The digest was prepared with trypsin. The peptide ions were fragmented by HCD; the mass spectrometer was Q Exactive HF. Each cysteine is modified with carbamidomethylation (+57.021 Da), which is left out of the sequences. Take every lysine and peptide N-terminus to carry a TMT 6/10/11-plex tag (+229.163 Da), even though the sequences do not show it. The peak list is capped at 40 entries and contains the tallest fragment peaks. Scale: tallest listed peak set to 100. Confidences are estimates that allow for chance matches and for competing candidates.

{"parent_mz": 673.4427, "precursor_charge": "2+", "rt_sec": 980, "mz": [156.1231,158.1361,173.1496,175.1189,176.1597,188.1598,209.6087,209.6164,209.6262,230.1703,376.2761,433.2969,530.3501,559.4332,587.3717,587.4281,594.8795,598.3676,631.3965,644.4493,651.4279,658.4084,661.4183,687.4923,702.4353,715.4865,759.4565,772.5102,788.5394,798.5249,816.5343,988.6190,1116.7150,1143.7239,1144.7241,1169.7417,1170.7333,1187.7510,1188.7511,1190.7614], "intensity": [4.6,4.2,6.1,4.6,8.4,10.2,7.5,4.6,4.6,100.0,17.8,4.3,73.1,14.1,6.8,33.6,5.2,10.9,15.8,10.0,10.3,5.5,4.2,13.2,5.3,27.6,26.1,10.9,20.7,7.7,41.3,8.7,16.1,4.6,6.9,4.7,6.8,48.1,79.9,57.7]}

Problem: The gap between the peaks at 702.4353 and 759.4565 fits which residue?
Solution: A residue mass of 57.0215, that of glycine (G), matches the observed gap of 57.0212.

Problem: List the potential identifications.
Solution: KGATPGK
Chance of being right: 0.99

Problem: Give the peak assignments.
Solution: whole tag (230.1703); y3 (530.3501); b4 (816.5343); b1 (587.4281); b3 (715.4865); y6 (759.4565); a4 (788.5394); y1 (376.2761); y4 (631.3965); a1 (559.4332); a3 (687.4923); b2 (644.4493); b4-H2O (798.5249); y5 (702.4353); y2 (433.2969)